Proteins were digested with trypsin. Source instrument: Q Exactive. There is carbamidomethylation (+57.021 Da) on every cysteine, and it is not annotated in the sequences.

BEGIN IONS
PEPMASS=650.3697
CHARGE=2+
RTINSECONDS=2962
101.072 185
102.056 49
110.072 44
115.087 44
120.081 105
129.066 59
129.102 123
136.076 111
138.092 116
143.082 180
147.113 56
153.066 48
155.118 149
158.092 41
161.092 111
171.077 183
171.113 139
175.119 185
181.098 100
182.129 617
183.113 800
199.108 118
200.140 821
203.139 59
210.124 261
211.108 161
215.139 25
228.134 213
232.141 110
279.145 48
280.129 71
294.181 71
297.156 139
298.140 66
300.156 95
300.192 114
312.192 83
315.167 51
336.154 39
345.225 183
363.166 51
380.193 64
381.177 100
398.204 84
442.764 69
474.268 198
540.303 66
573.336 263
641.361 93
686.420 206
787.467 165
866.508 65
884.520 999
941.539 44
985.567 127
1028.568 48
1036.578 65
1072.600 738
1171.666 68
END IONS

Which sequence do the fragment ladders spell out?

The precursor, m/z 650.3697 with charge state 2+, has neutral mass 1298.725 Da.

y series from the C-terminal end, starting value H2O + H+ (19.018):
y1 175.119: +156.101 = R
y2 232.141: +57.022 = G
y3 345.225: +113.084 = L/I
y4 474.268: +129.043 = E
y5 573.336: +99.068 = V
y6 686.420: +113.084 = L/I
y7 787.467: +101.047 = T
y8 884.520: +97.053 = P
y9 985.567: +101.047 = T
y10 1072.600: +87.033 = S
y11 1171.666: +99.066 = V
Intact peptide (MH+) less the final y ion: 128.07 = Q

The b-ion series, read from the N-terminus, with a start of 1.007 (one proton):
b2 228.134: +227.127 = maybe A + R, or L/I + N, or Q + V; order not shown
b3 315.167: +87.033 = S

QVSTPTLVEIGR matches; calculated mass 1298.719 Da. Telling L from I takes more than these masses.

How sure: 0.99
Matched peaks:
ion	m/z
y8	884.520
a2	200.140
y10	1072.600
y5	573.336
b2-H2O	210.124
b2	228.134
y6	686.420
y4	474.268
a1	101.072
y1	175.119
y3	345.225
y7	787.467
b2-NH3	211.108
internal IG	171.113
b3-H2O	297.156
y9	985.567
internal TP	199.108
y2	232.141
internal TP-H2O	181.098
internal TPT	300.156
precursor-H2O++	641.361
b4-H2O	398.204
internal PTL	312.192
internal PTL-H2O	294.181
y8++	442.764
y11	1171.666
internal PTLVE	540.303
b3-NH3	298.140
y8-H2O	866.508
b3	315.167
imm(E)	102.056
y1-NH3	158.092
internal TL	215.139